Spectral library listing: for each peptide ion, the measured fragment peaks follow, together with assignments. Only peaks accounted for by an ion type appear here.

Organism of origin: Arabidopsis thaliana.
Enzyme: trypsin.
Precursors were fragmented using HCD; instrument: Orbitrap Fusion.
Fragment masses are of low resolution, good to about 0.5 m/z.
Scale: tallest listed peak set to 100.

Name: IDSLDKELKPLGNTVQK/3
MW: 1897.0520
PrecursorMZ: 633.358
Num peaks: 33
201.1 15 a_2
229.1 33 b_2
257.0 6 y_2-H2O
258.1 18 y_2-NH3
275.2 16 y_2
298.2 8 b_3-H2O
316.2 21 b_3
374.3 7 y_3
428.9 67 y_8++
493.0 6 y_9++
557.4 23 y_15+++
571.3 6 y_5-H2O
596.0 37 y_16+++
614.1 16 y_11++
646.3 30 y_6
647.2 15 y_6 isotope
672.3 7 b_6
678.4 27 y_12++
735.9 9 y_13++
759.4 18 y_7
784.3 9 b_7-NH3
801.3 30 b_7
802.4 19 b_7 isotope
812.4 10 b_15++
835.4 29 y_15++
856.5 100 y_8
857.4 41 y_8 isotope
883.9 7 y_16-H2O++
893.0 49 y_16++
914.4 18 b_8
915.5 12 b_8 isotope
984.6 9 y_9
1042.6 10 b_9
Match confidence: 0.99

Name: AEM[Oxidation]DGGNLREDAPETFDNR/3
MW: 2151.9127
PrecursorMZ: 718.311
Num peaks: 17
201.0 28 b_2
289.0 57 y_2
348.2 13 b_3
440.2 22 y_7++
652.2 60 y_5
653.1 12 y_5 isotope
675.4 10 y_11++
781.4 12 y_6
788.8 14 y_13++
817.5 27 y_14++
878.4 46 y_7
879.3 10 y_7 isotope
903.3 65 y_16++
949.4 16 y_8
977.3 100 y_17++
1186.5 12 b_11-H2O
1275.5 11 b_12
Match confidence: 0.99

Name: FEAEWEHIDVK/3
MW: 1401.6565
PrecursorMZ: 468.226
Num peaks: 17
228.1 13 y_2-H2O
246.2 83 y_2
249.1 100 a_2
277.1 35 b_2
348.1 11 b_3
361.3 22 y_3
463.7 8 y_7++
474.3 11 y_4
477.2 8 b_4
528.3 8 y_8++
564.2 11 y_9++
611.4 24 y_5
612.5 12 y_5 isotope
722.3 7 y_6-H2O
740.3 18 y_6
792.3 10 b_6
926.4 17 y_7
Match confidence: 0.99